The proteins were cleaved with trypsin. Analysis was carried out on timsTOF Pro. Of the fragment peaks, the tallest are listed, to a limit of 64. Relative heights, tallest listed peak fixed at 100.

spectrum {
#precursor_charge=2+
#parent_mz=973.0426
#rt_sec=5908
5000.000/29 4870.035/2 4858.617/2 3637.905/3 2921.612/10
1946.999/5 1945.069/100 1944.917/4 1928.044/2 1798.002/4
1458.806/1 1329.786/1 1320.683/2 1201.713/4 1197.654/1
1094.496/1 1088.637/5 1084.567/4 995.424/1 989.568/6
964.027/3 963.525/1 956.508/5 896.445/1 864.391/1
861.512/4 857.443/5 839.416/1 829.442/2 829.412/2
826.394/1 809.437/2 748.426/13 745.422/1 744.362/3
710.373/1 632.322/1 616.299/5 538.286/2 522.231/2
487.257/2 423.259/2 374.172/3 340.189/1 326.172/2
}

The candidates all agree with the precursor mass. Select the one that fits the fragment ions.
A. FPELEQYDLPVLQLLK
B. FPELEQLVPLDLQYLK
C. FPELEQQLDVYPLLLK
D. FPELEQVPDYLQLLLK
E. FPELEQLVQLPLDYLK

E

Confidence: 99%
Identified fragments: y_3+ = 423.259 | y_4+ = 538.286 | y_6+ = 748.426 | y_7+ = 861.512 | y_8+ = 989.568 | y_9+ = 1088.637 | y_10+ = 1201.713 | y_11+ = 1329.786 | y_12+ = 1458.806 | y_15+ = 1798.002 | b_3+ = 374.172 | b_4+ = 487.257 | b_5+ = 616.299 | b_6+ = 744.362 | b_7+ = 857.443 | b_8+ = 956.508 | b_9+ = 1084.567 | b_10+ = 1197.654 | a_7+ = 829.442 | prec-H2O++ = 964.027 | prec+ = 1945.069 | PLD internal = 326.172 | PEL internal = 340.189 | PELEQL internal = 710.373